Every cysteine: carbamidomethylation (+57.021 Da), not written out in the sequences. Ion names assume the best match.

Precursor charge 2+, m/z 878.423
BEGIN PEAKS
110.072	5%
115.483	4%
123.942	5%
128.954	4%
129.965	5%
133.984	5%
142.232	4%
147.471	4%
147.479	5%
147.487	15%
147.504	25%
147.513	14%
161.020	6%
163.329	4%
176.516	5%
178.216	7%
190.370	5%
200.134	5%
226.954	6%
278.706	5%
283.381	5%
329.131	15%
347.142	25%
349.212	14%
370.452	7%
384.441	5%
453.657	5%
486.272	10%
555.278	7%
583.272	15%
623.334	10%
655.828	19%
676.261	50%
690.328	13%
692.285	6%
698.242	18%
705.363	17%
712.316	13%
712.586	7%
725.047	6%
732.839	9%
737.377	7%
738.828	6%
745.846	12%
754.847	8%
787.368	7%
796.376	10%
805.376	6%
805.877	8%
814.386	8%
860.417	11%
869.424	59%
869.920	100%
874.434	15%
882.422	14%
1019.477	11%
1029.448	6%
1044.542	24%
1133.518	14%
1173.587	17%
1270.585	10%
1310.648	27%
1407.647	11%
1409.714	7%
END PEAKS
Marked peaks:
- y3, 349.212
- y4, 486.272
- y5, 623.334
- y6, 737.377
- y7, 874.434
- y9, 1044.542
- y10, 1173.587
- y11, 1310.648
- y11^2, 655.828
- y12, 1409.714
- y12^2, 705.363
- b3, 347.142
- b5, 583.272
- b6, 712.316
- b8, 882.422
- b9, 1019.477
- b10, 1133.518
- b11, 1270.585
- b12, 1407.647
- b13^2, 754.847
- b14^2, 805.376
- b3-18, 329.131
- b13-18^2, 745.846
- b14-18^2, 796.376
- a5, 555.278
- p-18^2, 869.424
- p-17^2, 869.920
- immonium H, 110.072
- b14^2 13C, 805.877
Potential peptides: {"CSVVHEGLHNHHTTK": "99%"}
Formula: C73H114N26O23S; Theoretical neutral mass: 1754.8271 Da; Precursor neutral mass: 1754.831 Da; Peptide ends: one end was not made by the enzyme

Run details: Taxon: Homo sapiens. Sample details: strain: HEK293T; material: cells. The digesting enzyme was trypsin. Spectra were acquired on Orbitrap Fusion Lumos.